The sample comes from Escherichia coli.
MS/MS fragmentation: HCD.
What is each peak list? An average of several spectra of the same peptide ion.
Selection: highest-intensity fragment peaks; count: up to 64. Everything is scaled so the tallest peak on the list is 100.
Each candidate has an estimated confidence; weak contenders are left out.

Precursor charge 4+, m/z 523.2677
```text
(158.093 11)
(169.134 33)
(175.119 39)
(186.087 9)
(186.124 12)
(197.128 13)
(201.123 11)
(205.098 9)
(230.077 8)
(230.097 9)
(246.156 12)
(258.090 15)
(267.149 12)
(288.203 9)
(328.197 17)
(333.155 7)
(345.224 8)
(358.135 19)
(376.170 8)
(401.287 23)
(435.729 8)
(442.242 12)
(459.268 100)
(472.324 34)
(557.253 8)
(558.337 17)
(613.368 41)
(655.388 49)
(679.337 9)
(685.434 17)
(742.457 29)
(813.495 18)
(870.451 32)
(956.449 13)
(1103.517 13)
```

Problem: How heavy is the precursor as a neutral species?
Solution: Subtract 1.00728 from the m/z and multiply the result by 4: 2089.042 Da.

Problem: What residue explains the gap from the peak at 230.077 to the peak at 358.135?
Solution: Difference 128.058, in line with glutamine (Q) (residue mass 128.059).

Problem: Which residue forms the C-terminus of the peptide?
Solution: Arginine (R).

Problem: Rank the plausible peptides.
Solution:
#1 NDQLKEPMFFGQPVNVAR | 99%

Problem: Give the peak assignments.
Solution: 158.093 = y1-NH3 | 169.134 = int(PV-CO) | 175.119 = y1 | 186.087 = int(GQ) | 197.128 = int(PV) | 205.098 = int(FG) | 230.077 = b2 | 246.156 = y2 | 328.197 = y6++ | 333.155 = int(FGQ) | 345.224 = y3 | 358.135 = b3 | 376.170 = int(PMF) | 442.242 = y4-NH3 | 459.268 = y4 | 558.337 = y5 | 655.388 = y6 | 956.449 = b8 | 1103.517 = b9

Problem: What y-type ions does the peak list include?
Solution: y1, y2, y3, y4, y5 and y6.

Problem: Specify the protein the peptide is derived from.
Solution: Ribonucleoside-diphosphate reductase 1 subunit beta (nrdB, P69924), residues 11 to 28.

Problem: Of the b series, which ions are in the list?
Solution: b2, b3, b8 and b9.